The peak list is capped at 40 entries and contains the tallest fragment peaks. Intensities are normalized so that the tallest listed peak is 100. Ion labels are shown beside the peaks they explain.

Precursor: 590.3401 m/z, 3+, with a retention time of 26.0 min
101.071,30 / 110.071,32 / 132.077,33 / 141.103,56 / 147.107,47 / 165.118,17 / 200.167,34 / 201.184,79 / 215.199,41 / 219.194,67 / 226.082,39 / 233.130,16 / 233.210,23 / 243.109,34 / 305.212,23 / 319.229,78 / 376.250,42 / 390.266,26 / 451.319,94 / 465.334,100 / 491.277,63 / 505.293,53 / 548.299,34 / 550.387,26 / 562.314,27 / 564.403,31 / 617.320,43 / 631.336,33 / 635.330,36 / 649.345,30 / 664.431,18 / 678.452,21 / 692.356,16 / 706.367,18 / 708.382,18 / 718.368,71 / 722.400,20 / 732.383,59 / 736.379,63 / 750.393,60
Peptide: unknown
Precursor neutral mass: 1767.998 Da

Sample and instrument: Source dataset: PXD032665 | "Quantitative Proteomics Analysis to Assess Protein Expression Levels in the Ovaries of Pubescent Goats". The sample was prepared from Capra hircus. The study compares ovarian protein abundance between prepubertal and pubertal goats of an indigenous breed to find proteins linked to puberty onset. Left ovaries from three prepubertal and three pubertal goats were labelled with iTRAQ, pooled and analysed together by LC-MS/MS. Recorded for this sample: strain: Anhui white goat; material: ovary; itraq mix: prepubertal and pubertal ovaries. Enzyme used for proteolysis: trypsin. Tandem mass spectra were obtained on Q Exactive HF.